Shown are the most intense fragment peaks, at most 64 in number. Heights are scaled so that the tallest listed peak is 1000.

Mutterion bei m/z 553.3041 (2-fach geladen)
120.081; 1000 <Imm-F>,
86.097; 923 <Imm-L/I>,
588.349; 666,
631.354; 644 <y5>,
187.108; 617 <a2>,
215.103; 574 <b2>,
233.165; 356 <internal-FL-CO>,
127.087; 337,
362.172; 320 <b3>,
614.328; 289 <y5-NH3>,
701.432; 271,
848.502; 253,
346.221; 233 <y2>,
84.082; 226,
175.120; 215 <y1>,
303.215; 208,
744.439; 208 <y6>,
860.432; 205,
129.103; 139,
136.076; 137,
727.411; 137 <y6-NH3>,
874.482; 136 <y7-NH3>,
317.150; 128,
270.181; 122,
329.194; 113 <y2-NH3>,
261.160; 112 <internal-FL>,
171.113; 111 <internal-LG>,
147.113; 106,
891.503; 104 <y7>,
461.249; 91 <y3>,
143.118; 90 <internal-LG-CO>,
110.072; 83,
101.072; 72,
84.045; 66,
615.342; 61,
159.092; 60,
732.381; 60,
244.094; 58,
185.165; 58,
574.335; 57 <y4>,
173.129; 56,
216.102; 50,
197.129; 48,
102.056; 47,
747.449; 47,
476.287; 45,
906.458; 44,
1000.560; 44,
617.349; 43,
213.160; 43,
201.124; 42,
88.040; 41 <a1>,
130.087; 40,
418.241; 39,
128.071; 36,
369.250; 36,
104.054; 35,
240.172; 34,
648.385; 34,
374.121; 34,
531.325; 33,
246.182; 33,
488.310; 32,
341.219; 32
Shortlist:
#1 DVFLGLDK[+43.0058]R (prob. 90%)
Elemental formula: C49H80N14O15 | Matched intensity: 60% | Protein match: Alanine--tRNA ligase (alaS, A0A7H8UDQ4) | Residues: 49-57 | Order taken from the database: D1-V2

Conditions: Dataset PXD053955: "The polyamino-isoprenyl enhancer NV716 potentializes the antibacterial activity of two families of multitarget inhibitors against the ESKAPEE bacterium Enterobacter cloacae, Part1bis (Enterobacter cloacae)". Origin (species): Enterobacter cloacae. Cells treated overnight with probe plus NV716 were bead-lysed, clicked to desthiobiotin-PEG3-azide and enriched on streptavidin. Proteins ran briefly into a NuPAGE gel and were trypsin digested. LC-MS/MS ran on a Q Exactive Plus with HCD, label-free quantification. Sample details: strain: ATCC 23355; material: cell lysate; extract: streptavidin enrichment of click-labelled proteins. Digestion: trypsin. Data acquired on Q Exactive Plus. The software merged each recognised isotope cluster into one peak at charge 1.